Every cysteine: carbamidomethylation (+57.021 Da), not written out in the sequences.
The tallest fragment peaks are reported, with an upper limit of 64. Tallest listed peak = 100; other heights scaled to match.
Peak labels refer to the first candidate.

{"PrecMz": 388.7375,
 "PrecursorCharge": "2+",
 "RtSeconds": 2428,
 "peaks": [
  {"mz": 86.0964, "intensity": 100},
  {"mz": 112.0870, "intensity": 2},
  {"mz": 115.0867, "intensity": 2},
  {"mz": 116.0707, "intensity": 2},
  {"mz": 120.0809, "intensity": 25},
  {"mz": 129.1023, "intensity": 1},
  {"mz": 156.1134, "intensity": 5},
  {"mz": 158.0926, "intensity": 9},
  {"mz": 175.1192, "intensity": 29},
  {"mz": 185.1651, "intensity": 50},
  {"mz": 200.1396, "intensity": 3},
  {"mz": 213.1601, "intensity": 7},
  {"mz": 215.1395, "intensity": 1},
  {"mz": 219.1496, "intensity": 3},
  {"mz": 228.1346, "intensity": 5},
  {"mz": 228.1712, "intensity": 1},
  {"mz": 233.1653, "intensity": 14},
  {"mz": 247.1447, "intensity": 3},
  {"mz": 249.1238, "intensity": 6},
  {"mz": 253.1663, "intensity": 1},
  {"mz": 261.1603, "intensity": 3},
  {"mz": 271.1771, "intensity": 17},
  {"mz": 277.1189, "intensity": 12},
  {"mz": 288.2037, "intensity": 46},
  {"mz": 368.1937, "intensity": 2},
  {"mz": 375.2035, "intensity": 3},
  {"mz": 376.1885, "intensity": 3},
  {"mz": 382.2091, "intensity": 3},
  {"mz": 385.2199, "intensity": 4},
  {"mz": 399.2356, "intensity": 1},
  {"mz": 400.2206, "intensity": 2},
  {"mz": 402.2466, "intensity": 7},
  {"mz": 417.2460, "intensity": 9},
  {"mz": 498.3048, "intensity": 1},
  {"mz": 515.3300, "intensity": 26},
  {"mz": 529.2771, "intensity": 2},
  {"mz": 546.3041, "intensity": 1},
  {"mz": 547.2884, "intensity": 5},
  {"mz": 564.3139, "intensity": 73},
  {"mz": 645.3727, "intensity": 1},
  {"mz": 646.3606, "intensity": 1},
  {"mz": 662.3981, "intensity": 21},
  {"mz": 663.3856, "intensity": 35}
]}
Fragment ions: 564.3139 [y5], 213.1601 [b2 +VL], 417.2460 [b4 +FG], 129.1023 [y1-H2O], 228.1712 [y2-H2O], 400.2206 [y4-NH3], 547.2884 [y5-NH3], 399.2356 [b4-H2O], 185.1651 [a2], 233.1653 [int(LF-CO)], 261.1603 [int(LF)], 86.0964 [imm. L/I], 120.0809 [imm. F]
Proposed peptide: VLFGNVK
Posterior probability: 55%

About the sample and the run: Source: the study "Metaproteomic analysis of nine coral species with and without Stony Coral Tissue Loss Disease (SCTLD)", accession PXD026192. The sample: organism: Dichocoenia stokesii; material: coral nubbin (tissue with skeleton). Digestion protease: trypsin. Instrument: Orbitrap Fusion Lumos.